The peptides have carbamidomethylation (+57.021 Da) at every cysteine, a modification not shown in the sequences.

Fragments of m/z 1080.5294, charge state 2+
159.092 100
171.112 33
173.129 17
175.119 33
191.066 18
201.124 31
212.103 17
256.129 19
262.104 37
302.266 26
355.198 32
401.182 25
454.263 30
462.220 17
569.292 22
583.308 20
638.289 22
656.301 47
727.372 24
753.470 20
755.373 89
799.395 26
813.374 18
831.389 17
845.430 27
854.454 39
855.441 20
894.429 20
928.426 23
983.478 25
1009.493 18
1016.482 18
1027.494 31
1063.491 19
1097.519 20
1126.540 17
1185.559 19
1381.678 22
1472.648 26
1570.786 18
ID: VDWPSAVVEGGSSGSGLLTVAGD, probability 90%
Mods: none
Molecular formula: C93H146N24O35
Precursor mass error: +2.8 ppm
Backbone bonds with an ion: 10 of 22
Precursor neutral mass: 2159.044 Da
Stretches of unproven order: V1-W3, P4-A6, S12-G16, T19-V20, G22-D23
Ions assigned:
159.092,imm. W
755.373,b7
656.301,b6
854.454,b8
262.104,y3
171.112,internal AV
355.198,internal PSAV
201.124,internal TV
454.263,internal PSAVV
1472.648,b16
401.182,b3
983.478,b9
638.289,b6-H2O
1097.519,b11
583.308,internal PSAVVE
256.129,internal PSA
191.066,y2
462.220,y5
173.129,internal TV-CO

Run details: Digestion of the proteins employed trypsin. Instrument = Q Exactive HF-X; fragmentation = HCD.